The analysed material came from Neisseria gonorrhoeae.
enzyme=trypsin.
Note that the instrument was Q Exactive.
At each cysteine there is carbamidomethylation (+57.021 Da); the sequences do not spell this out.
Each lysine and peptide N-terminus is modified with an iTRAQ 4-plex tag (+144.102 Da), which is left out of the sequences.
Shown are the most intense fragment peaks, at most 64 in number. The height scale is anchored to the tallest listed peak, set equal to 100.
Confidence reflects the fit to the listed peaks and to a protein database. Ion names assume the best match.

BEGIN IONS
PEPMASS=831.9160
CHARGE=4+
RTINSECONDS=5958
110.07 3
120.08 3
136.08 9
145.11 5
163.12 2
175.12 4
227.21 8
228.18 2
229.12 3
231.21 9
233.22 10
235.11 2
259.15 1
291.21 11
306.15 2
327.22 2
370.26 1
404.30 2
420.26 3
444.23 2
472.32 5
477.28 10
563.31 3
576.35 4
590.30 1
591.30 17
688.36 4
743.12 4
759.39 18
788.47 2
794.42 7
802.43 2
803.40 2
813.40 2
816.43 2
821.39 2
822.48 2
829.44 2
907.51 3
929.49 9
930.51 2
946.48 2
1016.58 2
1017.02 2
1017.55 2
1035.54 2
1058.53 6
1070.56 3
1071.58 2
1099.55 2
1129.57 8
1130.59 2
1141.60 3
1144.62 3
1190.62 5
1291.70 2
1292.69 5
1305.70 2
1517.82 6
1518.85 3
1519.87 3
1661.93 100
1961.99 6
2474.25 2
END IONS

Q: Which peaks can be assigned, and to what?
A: 291.21 is y(1) +K; 420.26 is y(2) +E; 477.28 is y(3) +G; 576.35 is y(4) +V; 794.42 is y(6) +SM; 907.51 is y(7) +L; 1070.56 is y(8) +Y; 1141.60 is y(9) +A; 1961.99 is y(16); 1017.02 is y(17)++ +A; 444.23 is b(3) +QGN; 591.30 is b(4) +F; 688.36 is b(5) +P; 759.39 is b(6) +A; 929.49 is b(8) +AV; 1058.53 is b(9) +E; 1129.57 is b(10) +A; 813.40 is b(7)-NH3; 563.31 is a(4); 306.15 is internal AYA; 110.07 is immonium H; 120.08 is immonium F; 136.08 is immonium Y; 145.11 is cleaved tag

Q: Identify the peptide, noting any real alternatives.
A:
* QGNFPAAVEAYAAIEQQNHAYLSMVGEK: 0.99

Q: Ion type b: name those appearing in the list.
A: b3, b4, b5, b6, b8, b9 and b10.

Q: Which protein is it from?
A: Lipopolysaccharide assembly protein B (lapB, A0A7H9WAF1), residues 243 to 270; number of other genes with the same peptide: 1.

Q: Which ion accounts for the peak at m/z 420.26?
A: What appears at m/z 420.26 is y(2), namely the last 2 residues (EK), charge 1+.

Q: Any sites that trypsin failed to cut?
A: There are none.